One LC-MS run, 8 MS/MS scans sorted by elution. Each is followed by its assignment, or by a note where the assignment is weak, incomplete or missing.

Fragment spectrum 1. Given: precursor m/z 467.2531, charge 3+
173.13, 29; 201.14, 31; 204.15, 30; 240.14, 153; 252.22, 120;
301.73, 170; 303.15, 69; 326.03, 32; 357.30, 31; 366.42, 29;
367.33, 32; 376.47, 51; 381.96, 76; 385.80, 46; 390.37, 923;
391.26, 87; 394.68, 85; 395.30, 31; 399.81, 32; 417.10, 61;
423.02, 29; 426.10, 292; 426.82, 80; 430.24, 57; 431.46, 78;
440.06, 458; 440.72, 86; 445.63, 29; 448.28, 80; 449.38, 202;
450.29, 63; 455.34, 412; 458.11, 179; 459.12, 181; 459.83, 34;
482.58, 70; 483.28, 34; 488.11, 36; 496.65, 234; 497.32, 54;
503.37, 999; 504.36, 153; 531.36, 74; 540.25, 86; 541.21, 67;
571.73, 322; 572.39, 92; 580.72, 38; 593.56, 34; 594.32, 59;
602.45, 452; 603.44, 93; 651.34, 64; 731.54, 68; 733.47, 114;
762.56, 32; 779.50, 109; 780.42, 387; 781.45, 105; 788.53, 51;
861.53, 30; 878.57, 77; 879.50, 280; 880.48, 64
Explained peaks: 503.37 (y5), 390.37 (y4), 602.45 (y6), 455.34 (a4), 780.42 (b7-H2O), 571.73 (y11 2+), 879.50 (b8-H2O), 449.38 (b8 2+), 459.12 (y9 2+), 301.73 (y6 2+), 240.14 (b2-H2O), 504.36 (y5 isotope), 252.22 (y5 2+), 781.45 (b7-H2O isotope), 603.44 (y6 isotope), 391.26 (y4 isotope), 540.25 (b10-H2O 2+), 394.68 (y8 2+), 303.15 (y3), 731.54 (y7), 594.32 (b5-H2O), 788.53 (y8), 483.28 (b4), 399.81 (b7 2+), 204.15 (y2), 366.42 (y7 2+)
Best hit: EKPQQ(deam)GEVISVGK
Confidence: 0.85
Alternative assignments: EKPQ(deam)QGEVISVGK (prob. 0.10)
Same sequence; the site is what is uncertain.
Calculated monoisotopic mass: 1398.7355 Da; Observed mass: 1398.737 Da; Order not shown by the fragments: E1-K2, P3-Q4, G12-K13

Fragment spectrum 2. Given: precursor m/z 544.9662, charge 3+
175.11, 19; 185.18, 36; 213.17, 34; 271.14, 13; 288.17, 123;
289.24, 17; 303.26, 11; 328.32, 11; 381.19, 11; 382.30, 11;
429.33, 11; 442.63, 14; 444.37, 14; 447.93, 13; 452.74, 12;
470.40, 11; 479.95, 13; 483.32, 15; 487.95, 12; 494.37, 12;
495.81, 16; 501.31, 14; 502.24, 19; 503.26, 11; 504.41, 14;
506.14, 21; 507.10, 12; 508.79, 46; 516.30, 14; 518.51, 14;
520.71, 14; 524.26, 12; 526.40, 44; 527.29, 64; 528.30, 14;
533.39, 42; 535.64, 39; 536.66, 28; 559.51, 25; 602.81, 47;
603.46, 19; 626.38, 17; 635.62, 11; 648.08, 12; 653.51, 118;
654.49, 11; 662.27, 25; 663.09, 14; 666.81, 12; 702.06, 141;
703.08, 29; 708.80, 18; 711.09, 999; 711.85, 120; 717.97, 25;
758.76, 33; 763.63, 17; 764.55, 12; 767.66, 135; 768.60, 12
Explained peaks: 711.09 (y13 2+), 702.06 (y13-H2O 2+), 767.66 (y14 2+), 653.51 (y12 2+), 602.81 (y11 2+), 508.79 (y9 2+), 185.18 (a2), 213.17 (b2), 559.51 (y10 2+)
Best hit: VLDTSTGE(me)IVETAKR
Confidence: 0.55
Alternative assignments: VLDTSTGEIVE(me)TAKR (prob. 0.25)
Same sequence; the site is what is uncertain.
Observed mass: 1631.877 Da

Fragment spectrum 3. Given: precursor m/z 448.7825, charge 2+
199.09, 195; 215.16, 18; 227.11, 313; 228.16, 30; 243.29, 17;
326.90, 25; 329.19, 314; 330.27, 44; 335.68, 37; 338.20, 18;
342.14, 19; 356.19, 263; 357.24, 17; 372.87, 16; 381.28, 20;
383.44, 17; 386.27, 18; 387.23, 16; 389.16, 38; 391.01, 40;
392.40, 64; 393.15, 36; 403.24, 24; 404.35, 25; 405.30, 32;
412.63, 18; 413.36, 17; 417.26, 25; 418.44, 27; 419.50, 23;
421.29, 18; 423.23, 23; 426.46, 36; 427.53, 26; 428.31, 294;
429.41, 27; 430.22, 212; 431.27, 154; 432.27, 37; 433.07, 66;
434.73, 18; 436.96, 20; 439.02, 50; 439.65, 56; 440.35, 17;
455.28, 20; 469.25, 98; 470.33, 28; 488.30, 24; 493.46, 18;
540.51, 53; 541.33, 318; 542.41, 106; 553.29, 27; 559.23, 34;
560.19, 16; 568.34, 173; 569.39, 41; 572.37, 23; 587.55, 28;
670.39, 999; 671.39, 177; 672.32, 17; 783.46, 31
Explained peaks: none made
Best hit: no confident match
Observed mass: 895.550 Da

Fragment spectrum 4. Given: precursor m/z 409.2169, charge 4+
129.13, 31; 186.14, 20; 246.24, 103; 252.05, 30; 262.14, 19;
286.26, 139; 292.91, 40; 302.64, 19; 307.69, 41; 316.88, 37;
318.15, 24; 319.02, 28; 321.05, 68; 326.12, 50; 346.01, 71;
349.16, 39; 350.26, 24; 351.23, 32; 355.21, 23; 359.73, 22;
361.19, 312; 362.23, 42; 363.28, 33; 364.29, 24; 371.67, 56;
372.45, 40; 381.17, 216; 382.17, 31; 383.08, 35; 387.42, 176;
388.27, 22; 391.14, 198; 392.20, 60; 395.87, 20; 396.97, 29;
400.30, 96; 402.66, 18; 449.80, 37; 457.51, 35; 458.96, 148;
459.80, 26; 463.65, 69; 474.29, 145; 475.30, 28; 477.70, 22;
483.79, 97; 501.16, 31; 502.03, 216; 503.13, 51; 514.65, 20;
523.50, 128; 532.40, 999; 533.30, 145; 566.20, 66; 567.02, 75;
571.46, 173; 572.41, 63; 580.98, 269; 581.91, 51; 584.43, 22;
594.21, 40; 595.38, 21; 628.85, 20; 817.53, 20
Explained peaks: 532.40 (b10 2+), 361.19 (y3), 580.98 (b11 2+), 502.03 (y9 2+), 571.46 (y5), 458.96 (b9 2+), 474.29 (y4), 286.26 (y5 2+), 523.50 (b10-H2O 2+), 246.24 (y2), 483.79 (y13 3+), 400.30 (b8-H2O 2+ or y7-H2O 2+), 572.41 (y5 isotope), 362.23 (y3 isotope), 475.30 (y4 isotope), 186.14 (b2)
Best hit: GKSN(deam)DEGKVFPLDVK
Confidence: 0.95
Calculated monoisotopic mass: 1632.8359 Da; Observed mass: 1632.838 Da; Order not shown by the fragments: G1-K2, S3-E6, G7-V9, V14-K15

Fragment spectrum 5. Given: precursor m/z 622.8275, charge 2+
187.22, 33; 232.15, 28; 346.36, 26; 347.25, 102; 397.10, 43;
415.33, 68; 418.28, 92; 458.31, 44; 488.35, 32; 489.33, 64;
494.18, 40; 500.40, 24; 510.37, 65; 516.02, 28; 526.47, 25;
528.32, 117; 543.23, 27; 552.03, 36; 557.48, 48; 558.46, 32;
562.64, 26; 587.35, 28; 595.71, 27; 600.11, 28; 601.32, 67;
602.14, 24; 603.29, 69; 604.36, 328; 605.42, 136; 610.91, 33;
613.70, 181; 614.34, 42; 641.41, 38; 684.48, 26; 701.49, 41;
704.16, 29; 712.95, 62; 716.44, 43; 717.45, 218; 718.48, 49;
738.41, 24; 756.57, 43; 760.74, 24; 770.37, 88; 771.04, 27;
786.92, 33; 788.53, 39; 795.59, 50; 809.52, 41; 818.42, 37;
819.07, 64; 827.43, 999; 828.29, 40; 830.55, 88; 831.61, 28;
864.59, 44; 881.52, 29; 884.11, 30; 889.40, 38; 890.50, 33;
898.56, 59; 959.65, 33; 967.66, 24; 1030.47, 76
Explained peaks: 827.43 (b8), 604.36 (y6), 717.45 (y7), 613.70 (p-H2O 2+), 605.42 (y6 isotope), 528.32 (b5), 347.25 (y3), 418.28 (y4), 830.55 (y8), 415.33 (b4), 510.37 (b5-H2O), 489.33 (y5), 898.56 (b9), 718.48 (y7 isotope), 756.57 (b7), 809.52 (b8-H2O), 828.29 (b8 isotope), 641.41 (b6), 959.65 (y9), 187.22 (a2), 232.15 (y2), 587.35 (y6-NH3), 831.61 (y8 isotope), 738.41 (b7-H2O), 500.40 (a5)
Best hit: LTAELLDAAN(deam)GR
Confidence: 0.98
Calculated monoisotopic mass: 1243.6408 Da; Observed mass: 1243.640 Da; Order not shown by the fragments: L1-A3, G11-R12

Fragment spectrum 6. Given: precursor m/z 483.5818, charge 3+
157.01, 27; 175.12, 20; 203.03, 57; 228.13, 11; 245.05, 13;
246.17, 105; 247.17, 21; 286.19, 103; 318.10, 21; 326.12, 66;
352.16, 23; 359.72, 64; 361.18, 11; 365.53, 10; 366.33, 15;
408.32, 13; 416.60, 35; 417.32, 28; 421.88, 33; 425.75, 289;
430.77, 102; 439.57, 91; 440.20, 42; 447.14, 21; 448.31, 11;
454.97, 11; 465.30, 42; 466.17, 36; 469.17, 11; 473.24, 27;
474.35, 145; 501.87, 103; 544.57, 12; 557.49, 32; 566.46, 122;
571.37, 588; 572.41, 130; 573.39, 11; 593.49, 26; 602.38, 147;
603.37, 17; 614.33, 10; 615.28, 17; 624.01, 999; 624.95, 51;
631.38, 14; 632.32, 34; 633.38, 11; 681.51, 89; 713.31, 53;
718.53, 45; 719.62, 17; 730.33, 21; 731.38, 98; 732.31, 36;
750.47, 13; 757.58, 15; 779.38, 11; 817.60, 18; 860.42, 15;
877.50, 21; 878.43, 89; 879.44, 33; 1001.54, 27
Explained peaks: 624.01 (y11 2+), 571.37 (y5), 602.38 (b11 2+), 474.35 (y4), 572.41 (y5 isotope), 566.46 (y10 2+), 246.17 (y2), 286.19 (y5 2+), 501.87 (y9 2+), 430.77 (b8-H2O 2+), 731.38 (b7), 439.57 (b8 2+), 878.43 (b8), 681.51 (y12 2+), 359.72 (y6 2+), 203.03 (b2), 713.31 (b7-H2O), 718.53 (y6), 732.31 (b7 isotope), 632.32 (b6), 879.44 (b8 isotope), 557.49 (y10-H2O 2+), 473.24 (y8 2+), 593.49 (b11-H2O 2+), 447.14 (b4), 318.10 (b3), 175.12 (a2), 719.62 (y6 isotope), 633.38 (b6 isotope)
Best hit: SN(deam)DEGKVFPLDVK
Confidence: 0.99
Calculated monoisotopic mass: 1447.7195 Da; Observed mass: 1447.724 Da; Order not shown by the fragments: L10-D11, V12-K13

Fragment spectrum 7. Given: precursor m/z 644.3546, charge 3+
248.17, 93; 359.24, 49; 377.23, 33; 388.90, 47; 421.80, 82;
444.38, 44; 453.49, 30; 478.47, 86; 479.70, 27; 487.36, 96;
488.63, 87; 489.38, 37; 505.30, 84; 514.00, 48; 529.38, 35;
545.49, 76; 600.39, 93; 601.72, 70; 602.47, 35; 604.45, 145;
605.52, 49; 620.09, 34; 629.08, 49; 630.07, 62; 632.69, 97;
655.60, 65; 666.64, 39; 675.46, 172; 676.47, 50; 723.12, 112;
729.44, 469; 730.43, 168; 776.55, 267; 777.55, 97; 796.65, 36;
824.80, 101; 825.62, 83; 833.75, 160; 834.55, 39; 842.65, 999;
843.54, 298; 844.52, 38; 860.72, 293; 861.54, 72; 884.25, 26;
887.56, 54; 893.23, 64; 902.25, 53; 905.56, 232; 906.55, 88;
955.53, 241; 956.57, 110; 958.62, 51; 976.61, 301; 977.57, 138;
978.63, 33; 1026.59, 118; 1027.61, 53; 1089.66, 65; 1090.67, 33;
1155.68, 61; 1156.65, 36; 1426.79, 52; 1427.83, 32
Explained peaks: 842.65 (b16 2+), 729.44 (b7), 976.61 (y9), 860.72 (y16 2+), 776.55 (y7), 955.53 (b9), 905.56 (y8), 675.46 (y6), 730.43 (b7 isotope), 833.75 (b16-H2O 2+), 604.45 (y5), 977.57 (y9 isotope), 1026.59 (b10), 723.12 (y13 2+), 956.57 (b9 isotope), 824.80 (y15 2+), 777.55 (y7 isotope), 487.36 (b5 or y4-H2O), 600.39 (b6), 248.17 (y2), 906.55 (y8 isotope), 488.63 (y9 2+), 478.47 (b9 2+), 505.30 (y4), 421.80 (b8 2+), 545.49 (y10 2+), 1089.66 (y10), 655.60 (b13-H2O 2+), 1155.68 (b11), 887.56 (y8-H2O), 1027.61 (b10 isotope), 902.25 (y17 2+), 1426.79 (b14), 958.62 (y9-H2O), 676.47 (y6 isotope), 629.08 (b12 2+), 605.52 (y5 isotope), 359.24 (y3-H2O), 514.00 (b10 2+), 388.90 (y7 2+), 666.64 (y12 2+), 796.65 (y14 2+), 1156.65 (b11 isotope), 620.09 (b12-H2O 2+), 1090.67 (y10 isotope), 377.23 (y3), 453.49 (y8 2+)
Best hit: QT(-h2o)AGFLELLAETAVKETK
Confidence: 0.90
Calculated monoisotopic mass: 1930.0411 Da; Observed mass: 1930.042 Da; Order not shown by the fragments: T17-K18

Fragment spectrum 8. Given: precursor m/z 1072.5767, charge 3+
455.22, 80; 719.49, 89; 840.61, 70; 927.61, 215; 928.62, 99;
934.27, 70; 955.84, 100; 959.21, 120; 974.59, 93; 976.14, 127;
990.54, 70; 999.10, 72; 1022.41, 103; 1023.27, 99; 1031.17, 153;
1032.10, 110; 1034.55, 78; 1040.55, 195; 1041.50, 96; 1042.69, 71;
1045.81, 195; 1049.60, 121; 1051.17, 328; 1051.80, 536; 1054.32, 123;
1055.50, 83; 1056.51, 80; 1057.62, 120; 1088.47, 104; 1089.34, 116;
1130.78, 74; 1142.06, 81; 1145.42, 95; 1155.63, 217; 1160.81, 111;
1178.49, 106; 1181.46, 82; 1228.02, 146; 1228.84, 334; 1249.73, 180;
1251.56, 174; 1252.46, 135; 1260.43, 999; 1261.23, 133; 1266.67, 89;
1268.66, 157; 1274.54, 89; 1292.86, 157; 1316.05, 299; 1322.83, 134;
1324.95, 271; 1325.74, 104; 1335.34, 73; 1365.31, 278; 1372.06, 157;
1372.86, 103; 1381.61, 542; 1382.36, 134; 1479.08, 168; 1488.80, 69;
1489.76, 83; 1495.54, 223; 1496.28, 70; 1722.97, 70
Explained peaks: 1381.61 (y25 2+), 1228.84 (b22 2+), 1324.95 (y24 2+), 1495.54 (y27 2+), 1155.63 (y11), 927.61 (y9), 1040.55 (y10), 1479.08 (b27 2+), 1268.66 (y12), 1031.17 (b18 2+), 959.21 (y26 3+), 1088.47 (b19 2+), 928.62 (y9 isotope), 1041.50 (y10 isotope), 1145.42 (b20 2+), 974.59 (b17 2+), 1274.54 (b11), 719.49 (b6), 455.22 (b4), 1488.80 (b13)
Best hit: LIDILEPTQQTVDALM(ox)KLDLPAGVDVEIK plus a sodium ion in place of a proton (+21.982 Da), site not determined
Confidence: 0.90
Observed mass: 3214.708 Da

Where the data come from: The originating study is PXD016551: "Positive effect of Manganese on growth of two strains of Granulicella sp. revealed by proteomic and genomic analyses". In terms of species, the sample is from Granulicella sp. The study tests how manganese, the trace element that best enhanced growth, changes the cytosolic proteome of two Acidobacteria strains (Granulicella sp. 5B5 and WH15) isolated from decaying wood. Cultures grown in PSYL5 medium with MnCl2 or without trace elements were harvested at day 4 in triplicate, and protein lanes were cut into gel slices for LC-MS/MS. Cells bead-beaten in TE buffer, cytosolic proteins separated by SDS-PAGE, lanes cut into 10 slices, in-gel trypsin digestion; EASY-nLC II 76 min gradient, LTQ Orbitrap Velos, data-dependent top-20 CID, positive mode. Conditions of this sample: strain: 5B5; genome: CP046444; material: cells (cytosolic protein extract); time: day 4 of growth; medium: PSYL5 medium. Proteolysis: trypsin. Instrument: LTQ Orbitrap Velos; fragmentation: CID. MS2 resolution: low (0.5 m/z tolerance).